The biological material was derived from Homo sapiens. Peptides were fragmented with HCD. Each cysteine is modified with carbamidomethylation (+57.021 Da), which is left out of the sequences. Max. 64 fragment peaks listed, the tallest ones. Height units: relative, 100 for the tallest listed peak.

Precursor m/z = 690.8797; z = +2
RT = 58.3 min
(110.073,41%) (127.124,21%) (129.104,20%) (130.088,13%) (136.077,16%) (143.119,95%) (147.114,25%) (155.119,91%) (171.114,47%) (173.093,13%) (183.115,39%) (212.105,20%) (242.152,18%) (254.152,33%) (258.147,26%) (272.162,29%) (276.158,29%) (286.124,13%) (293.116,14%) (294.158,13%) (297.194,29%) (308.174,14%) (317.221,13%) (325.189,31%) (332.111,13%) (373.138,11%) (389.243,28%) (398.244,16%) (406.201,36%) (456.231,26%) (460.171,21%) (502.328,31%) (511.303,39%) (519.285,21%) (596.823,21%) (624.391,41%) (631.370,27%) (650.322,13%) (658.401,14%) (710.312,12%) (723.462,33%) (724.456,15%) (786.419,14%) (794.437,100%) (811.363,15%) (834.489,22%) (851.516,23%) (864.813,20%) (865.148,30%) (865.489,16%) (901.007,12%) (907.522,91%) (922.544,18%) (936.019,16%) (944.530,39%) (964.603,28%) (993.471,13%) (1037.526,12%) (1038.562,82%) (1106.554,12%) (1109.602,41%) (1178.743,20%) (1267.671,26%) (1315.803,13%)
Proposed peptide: LGTAMLYELIEK
Posterior probability: 0.99
Calculated monoisotopic mass: 1379.7370 Da
Precursor mass error: +5.7 ppm
Protein match: E3 ubiquitin-protein ligase RNF25 (RNF25, Q96BH1)
Taxon: Homo sapiens
Stretches of unproven order: none
Peak assignments: 794.437: y(6); 143.119: a(2); 907.522: y(7); 1038.562: y(8); 171.114: b(2); 1109.602: y(9); 406.201: internal LYE; 254.152: b(3)-H2O; 502.328: y(4); 325.189: b(4)-H2O; 272.162: b(3); 276.158: y(2); 389.243: y(3); 631.370: y(5); 258.147: y(2)-H2O; 1267.671: y(11); 456.231: b(5)-H2O; 147.114: y(1); 596.823: y(10)-H2O++; 519.285: internal LYEL; 129.104: y(1)-H2O; 136.077: imm. Y; 293.116: internal YE; 173.093: internal TA; 130.088: y(1)-NH3